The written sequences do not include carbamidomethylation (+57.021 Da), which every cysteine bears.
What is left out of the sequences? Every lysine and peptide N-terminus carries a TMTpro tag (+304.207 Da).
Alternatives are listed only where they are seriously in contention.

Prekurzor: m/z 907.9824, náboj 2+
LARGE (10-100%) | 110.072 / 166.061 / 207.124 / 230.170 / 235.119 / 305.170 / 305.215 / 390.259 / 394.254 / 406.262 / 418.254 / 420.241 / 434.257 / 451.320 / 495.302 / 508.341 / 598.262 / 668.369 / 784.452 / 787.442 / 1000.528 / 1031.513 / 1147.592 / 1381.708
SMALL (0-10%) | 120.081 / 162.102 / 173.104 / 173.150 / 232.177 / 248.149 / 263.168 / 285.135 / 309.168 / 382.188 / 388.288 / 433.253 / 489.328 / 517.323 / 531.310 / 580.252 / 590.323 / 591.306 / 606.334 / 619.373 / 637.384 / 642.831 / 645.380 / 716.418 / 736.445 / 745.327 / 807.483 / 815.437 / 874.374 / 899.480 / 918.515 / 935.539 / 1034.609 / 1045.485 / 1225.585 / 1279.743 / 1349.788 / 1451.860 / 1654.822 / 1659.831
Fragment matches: y1 +K = 451.320, y2 +G = 508.341, y3 +E = 637.384, y4 +F = 784.452, y5 +D = 899.480, y6 +T = 1000.528, y7 +F = 1147.592, y8²⁺ +H = 642.831, y9 +P = 1381.708, b1 +E = 434.257, b2 +P = 531.310, b3 +H = 668.369, b4 +F = 815.437, b6 +TD = 1031.513, y3-H2O = 619.373, a1 = 406.262, a4 = 787.442, int PH-CO = 207.124, int PH = 235.119, int HF = 285.135, int PHF = 382.188, int PHFTD = 598.262, int PHFTDF = 745.327, imm. H = 110.072, imm. F = 120.081, tag ion = 305.215
Peptide: EPHFTDFEGK (0.99)
Chemical formula: C71[13C]14H125N15[15N]4O24
Calculated monoisotopic mass: 1813.9496 Da
Precursor error: +0.4 ppm
Intensity explained: 62%
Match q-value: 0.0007
Protein match: Sodium-coupled neutral amino acid transporter 3 (SLC38A3, Q99624)
Protein positions: 56-65
Species: Homo sapiens
Order not shown by the fragments: none

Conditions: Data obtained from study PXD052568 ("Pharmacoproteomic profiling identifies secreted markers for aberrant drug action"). Biological source: Homo sapiens. Experimental condition: strain: HepaRG. Cleaved with trypsin.